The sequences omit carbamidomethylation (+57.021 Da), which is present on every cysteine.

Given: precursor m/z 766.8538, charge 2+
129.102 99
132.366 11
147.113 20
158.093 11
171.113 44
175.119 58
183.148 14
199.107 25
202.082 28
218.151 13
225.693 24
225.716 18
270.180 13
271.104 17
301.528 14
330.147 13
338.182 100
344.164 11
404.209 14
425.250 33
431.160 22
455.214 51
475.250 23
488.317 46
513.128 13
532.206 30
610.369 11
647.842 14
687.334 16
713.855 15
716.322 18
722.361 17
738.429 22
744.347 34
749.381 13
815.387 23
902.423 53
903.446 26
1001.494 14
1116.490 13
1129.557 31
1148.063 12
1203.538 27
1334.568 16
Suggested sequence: TPMSDVSAGPDADAAK
Certainty: 99%
Chemical formula: C62H101N17O26S
Theoretical neutral mass: 1531.6824 Da
Share of listed intensity explained: 44%
Cleavages seen: 12 of 15
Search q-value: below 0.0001
Measured neutral mass: 1531.693 Da
Assigned peaks: y1-H2O (129.102) | y1 (147.113) | a2 (171.113) | b2 (199.107) | y2 (218.151) | b3 (330.147) | y4 (404.209) | internal PMSD (431.160) | y5 (475.250) | b5 (532.206) | y7 (687.334) | y15^2 (716.322) | y8 (744.347) | y9 (815.387) | y10 (902.423) | y11 (1001.494) | y13 (1203.538) | y14 (1334.568)

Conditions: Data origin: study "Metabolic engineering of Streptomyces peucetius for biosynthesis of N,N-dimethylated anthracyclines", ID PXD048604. Species sampled: Streptomyces peucetius subsp. caesius. The digesting enzyme was trypsin. Setup: Q Exactive HF, HCD.